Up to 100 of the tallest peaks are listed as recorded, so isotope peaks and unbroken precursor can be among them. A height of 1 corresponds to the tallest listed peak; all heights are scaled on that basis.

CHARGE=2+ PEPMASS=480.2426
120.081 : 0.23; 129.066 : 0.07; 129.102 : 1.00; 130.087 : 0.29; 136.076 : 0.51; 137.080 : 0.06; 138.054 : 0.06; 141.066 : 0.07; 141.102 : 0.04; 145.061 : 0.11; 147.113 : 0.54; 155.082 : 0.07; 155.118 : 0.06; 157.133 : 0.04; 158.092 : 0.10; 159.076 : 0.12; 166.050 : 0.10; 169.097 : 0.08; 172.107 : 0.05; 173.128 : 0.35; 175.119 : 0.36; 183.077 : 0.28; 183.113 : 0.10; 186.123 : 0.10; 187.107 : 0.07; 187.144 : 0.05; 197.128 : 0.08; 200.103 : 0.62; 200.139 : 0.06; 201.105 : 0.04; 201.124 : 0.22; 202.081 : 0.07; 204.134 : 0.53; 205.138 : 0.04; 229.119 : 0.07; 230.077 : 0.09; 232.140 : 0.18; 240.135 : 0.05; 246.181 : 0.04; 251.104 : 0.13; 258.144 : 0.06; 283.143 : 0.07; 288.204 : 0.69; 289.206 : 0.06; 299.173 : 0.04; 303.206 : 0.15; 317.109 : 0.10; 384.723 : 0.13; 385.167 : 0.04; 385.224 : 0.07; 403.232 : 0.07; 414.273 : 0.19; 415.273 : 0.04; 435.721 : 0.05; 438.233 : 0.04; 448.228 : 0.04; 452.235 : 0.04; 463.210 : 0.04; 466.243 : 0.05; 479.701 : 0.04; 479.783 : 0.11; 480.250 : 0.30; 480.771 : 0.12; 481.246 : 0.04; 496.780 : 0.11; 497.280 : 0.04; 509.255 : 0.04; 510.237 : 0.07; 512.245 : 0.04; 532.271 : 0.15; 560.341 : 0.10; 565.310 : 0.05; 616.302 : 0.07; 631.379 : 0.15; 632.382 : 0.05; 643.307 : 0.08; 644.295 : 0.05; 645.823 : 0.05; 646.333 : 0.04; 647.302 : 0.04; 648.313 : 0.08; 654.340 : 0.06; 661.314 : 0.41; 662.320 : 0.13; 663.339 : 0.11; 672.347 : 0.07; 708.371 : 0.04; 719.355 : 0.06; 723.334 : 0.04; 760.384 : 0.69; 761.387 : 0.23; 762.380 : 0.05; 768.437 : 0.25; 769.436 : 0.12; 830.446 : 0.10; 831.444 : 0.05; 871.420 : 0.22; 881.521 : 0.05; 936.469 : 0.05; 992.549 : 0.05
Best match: AQVEEDLR (0.99)
Chemical formula: C39H66N12O16
Calculated mass: 958.4720 Da
Error: -1.4 ppm
Explained intensity: 31%
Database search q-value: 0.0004
Observed mass: 958.471 Da
Residues the ladder does not order: A1-Q2
Explained peaks:
* 175.119 = y1
* 288.204 = y2
* 403.232 = y3
* 532.271 = y4
* 661.314 = y5
* 760.384 = y6
* 200.103 = b2
* 299.173 = b3
* 158.092 = y1-NH3
* 643.307 = y5-H2O
* 644.295 = y5-NH3
* 871.420 = y7-NH3
* 435.721 = y7-H2O++
* 183.077 = b2-NH3
* 172.107 = a2
* 201.105 = b2 iso1
* 289.206 = y2 iso1
* 662.320 = y5 iso1
* 761.387 = y6 iso1

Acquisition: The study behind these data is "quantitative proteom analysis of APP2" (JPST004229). Sample: Arabidopsis thaliana. The study examines how Rubisco large subunit (RbcL) in Arabidopsis is processed at its N-terminus by chloroplast aminopeptidases (MetAP1C, AMPP2) and the acetyltransferase GNAT7. It asks how disrupting this pathway affects Rubisco assembly, stimulation and stability. This dataset is a quantitative proteome analysis related to AMPP2. Digestion: trypsin. The fragmentation method was HCD, and the measurements were made on Orbitrap Exploris 480.